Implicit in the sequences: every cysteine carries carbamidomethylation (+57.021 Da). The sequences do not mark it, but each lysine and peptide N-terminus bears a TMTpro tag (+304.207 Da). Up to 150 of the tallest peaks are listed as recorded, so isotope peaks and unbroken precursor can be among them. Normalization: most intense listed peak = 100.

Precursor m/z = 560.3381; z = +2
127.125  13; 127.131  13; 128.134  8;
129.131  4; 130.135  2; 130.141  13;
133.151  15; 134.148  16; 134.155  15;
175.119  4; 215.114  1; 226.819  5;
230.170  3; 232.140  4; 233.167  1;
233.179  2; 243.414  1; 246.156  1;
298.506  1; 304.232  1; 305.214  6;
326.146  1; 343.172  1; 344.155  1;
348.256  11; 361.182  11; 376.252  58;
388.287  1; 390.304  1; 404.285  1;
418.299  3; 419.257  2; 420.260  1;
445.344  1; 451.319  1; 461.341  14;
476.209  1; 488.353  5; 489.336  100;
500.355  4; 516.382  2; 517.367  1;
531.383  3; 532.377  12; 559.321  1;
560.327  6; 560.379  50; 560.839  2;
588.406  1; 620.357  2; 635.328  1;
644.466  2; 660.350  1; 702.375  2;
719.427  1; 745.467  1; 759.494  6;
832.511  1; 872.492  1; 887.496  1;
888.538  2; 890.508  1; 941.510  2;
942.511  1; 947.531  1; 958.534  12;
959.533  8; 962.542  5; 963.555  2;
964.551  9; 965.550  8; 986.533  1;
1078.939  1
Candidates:
1) LLLDEGR | weak
2) LIIDEGR | weak
Observed mass: 1118.662 Da
Fragment ions for the first candidate:
127.125	reporter ion
127.131	reporter ion
128.134	reporter ion
129.131	reporter ion
130.135	reporter ion
130.141	reporter ion
133.151	reporter ion
134.148	reporter ion
134.155	reporter ion
175.119	y1
215.114	y2-NH3
232.140	y2
305.214	tag ion
343.172	y3-H2O
344.155	y3-NH3
361.182	y3
390.304	a1
418.299	b1
476.209	y4
531.383	b2
644.466	b3
702.375	y6
759.494	b4
888.538	b5

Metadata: Protein digestion was performed with trypsin. These spectra were measured on Orbitrap Fusion Lumos.